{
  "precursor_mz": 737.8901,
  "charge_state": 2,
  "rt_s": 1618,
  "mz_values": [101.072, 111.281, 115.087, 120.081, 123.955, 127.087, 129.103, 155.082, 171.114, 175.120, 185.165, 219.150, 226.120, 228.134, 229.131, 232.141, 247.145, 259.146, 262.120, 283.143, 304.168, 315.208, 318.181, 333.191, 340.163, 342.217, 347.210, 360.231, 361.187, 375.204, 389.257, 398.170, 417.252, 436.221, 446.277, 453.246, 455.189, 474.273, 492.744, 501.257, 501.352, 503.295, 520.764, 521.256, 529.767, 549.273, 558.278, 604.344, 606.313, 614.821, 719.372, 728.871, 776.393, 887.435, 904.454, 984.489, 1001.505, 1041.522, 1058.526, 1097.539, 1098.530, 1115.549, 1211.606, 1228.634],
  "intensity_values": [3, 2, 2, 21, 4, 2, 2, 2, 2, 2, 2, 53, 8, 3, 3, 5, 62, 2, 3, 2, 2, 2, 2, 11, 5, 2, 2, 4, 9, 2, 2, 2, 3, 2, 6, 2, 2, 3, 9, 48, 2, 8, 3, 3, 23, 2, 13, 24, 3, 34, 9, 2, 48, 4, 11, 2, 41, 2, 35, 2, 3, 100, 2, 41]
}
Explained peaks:
ion	m/z
y(1)	175.120
y(2)	232.141
y(3)	333.191
y(4)	446.277
y(5)	503.295
y(6)	604.344
y(7)	719.372
y(8)	776.393
y(9)	904.454
y(10)	1001.505
y(10)^2+	501.257
y(11)	1058.526
y(11)^2+	529.767
y(12)	1115.549
y(12)^2+	558.278
y(13)	1228.634
y(13)^2+	614.821
b(2)	247.145
b(3)	360.231
b(4)	417.252
b(5)	474.273
y(10)-NH3^2+	492.744
y(11)-H2O^2+	520.764
y(11)-NH3^2+	521.256
y(12)-H2O	1097.539
y(12)-NH3	1098.530
y(12)-H2O^2+	549.273
y(13)-NH3	1211.606
y(13)-NH3^2+	606.313
b(3)-H2O	342.217
a(2)	219.150
a(4)	389.257
int(GP-CO)	127.087
int(GP)	155.082
int(IG)	171.114
int(PQ)	226.120
int(IGG)	228.134
int(GPQ)	283.143
int(GGPQ)	340.163
int(PQGD)	398.170
immonium Q	101.072
immonium F	120.081
Candidate peptides:
#1 FVIGGPQGDTGLTGR, 0.99
Chemical formula: C64H103N19O21
Monoisotopic mass: 1473.7576 Da
Cleavages seen: 13 of 14
Stretches of unproven order: F1-V2

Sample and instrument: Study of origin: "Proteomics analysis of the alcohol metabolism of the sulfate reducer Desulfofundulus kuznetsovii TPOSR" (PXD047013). Biological source: Desulfofundulus sp. TPOSR. Experimental condition: strain: TPOSR (DSM 110707); genome: GCF_011393055.1; material: cells; treatment: lactate (20 mM) as electron donor; time: mid-exponential phase. Protease for the digest: trypsin. Fragmentation: HCD; instrument: Orbitrap Exploris 480.